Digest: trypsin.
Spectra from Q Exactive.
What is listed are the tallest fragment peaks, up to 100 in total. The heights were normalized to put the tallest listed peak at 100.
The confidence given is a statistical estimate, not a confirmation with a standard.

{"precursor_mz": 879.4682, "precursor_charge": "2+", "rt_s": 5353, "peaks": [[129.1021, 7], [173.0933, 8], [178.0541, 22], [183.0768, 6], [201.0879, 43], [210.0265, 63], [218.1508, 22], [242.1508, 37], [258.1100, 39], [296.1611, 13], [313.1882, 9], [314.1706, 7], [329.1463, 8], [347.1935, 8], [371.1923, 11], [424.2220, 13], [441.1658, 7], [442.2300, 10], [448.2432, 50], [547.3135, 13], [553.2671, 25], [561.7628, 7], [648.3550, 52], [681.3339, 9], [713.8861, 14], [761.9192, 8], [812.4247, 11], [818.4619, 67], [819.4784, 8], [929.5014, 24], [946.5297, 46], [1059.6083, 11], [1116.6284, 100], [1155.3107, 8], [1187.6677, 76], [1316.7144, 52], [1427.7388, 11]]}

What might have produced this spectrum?
EALQEAGLQGITVTEAK
Est. probability: 99%
Alternatives: n/a

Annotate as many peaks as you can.
* 129.1021 = y1-H2O
* 173.0933 = a2
* 183.0768 = b2-H2O
* 201.0879 = b2
* 218.1508 = y2
* 242.1508 = internal-LQ
* 258.1100 = internal-QE
* 296.1611 = b3-H2O
* 313.1882 = internal-ALQ
* 314.1706 = b3
* 329.1463 = internal-QEA
* 347.1935 = y3
* 371.1923 = internal-LQE
* 424.2220 = b4-H2O
* 442.2300 = b4
* 448.2432 = y4
* 547.3135 = y5
* 553.2671 = b5-H2O
* 648.3550 = y6
* 713.8861 = y14-H2O 2+
* 812.4247 = b8
* 818.4619 = y8
* 929.5014 = y9-NH3
* 946.5297 = y9
* 1059.6083 = y10
* 1116.6284 = y11
* 1187.6677 = y12
* 1316.7144 = y13
* 1427.7388 = y14-NH3

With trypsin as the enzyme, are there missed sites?
Missed sites: 0.

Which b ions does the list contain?
b2, b3, b4 and b8.